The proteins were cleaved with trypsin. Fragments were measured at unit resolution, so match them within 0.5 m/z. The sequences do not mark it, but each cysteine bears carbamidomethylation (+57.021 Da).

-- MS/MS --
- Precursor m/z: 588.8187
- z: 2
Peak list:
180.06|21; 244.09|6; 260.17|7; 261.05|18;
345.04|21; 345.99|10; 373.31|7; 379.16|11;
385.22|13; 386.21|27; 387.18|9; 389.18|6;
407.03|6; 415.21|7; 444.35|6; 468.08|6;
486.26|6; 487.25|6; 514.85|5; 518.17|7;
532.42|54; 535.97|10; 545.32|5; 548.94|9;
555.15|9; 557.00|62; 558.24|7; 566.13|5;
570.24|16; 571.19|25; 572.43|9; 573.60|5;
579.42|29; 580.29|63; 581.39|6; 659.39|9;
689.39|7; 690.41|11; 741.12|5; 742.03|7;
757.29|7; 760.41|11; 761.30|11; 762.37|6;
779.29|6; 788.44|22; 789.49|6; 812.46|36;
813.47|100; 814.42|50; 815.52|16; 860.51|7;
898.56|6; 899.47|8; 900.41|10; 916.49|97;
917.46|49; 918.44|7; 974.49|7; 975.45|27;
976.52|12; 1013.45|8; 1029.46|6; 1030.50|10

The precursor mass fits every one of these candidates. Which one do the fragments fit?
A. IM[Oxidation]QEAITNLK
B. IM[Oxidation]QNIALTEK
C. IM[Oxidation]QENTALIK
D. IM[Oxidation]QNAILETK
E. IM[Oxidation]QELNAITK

Answer C: IM[Oxidation]QENTALIK. Matched b and y fragment ions: 10 for A, 6 for B, 12 for C, 6 for D and 8 for E.

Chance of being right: 99%
Interpreted peaks:
y2 260.17
b2 261.05
y3 373.31
b3 389.18
y4 444.35
b4 518.17
y9 2+ 532.42
y5 545.32
y6 659.39
y7 788.44
y7 isotope 789.49
y8-H2O 898.56
b8-H2O or y8-NH3 899.47
b8-NH3 900.41
y8 916.49
b9-NH3 1013.45
b9 1030.50